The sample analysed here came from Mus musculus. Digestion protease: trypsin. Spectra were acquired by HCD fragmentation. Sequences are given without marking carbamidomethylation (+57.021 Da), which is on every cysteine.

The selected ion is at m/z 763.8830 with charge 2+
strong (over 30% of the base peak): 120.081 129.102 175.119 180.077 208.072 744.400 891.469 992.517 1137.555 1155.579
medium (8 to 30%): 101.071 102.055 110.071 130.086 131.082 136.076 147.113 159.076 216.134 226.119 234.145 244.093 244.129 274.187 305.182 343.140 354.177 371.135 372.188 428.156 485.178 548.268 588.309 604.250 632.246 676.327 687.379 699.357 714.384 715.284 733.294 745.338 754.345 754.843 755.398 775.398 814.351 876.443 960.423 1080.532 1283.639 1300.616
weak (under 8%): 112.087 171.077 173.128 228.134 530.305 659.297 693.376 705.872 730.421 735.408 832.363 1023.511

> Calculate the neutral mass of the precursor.
Neutral mass: 1525.751 Da; formula: (m/z − 1.00728) × 2.

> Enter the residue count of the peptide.
Residues: 14.

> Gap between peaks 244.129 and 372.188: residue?
The interval measures 128.059 and matches glutamine (Q), residue mass 128.059.

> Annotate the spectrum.
175.119 → y1 +R
274.187 → y2 +V
588.309 → y6
687.379 → y7 +V
744.400 → y8 +G
891.469 → y9 +F
992.517 → y10 +T
1155.579 → y11 +Y
1283.639 → y12 +Q
244.129 → b2 +DK
372.188 → b3 +Q
226.119 → b2-H2O
354.177 → b3-H2O
216.134 → a2
101.071 → imm Q
102.055 → imm E
112.087 → imm R-NH3
120.081 → imm F
136.076 → imm Y

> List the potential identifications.
DKQYTFGVGGAEVR
Chance of being right: 99%

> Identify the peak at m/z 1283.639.
m/z 1283.639, ion y12, the last 12 residues (QYTFGVGGAEVR), charge 1+.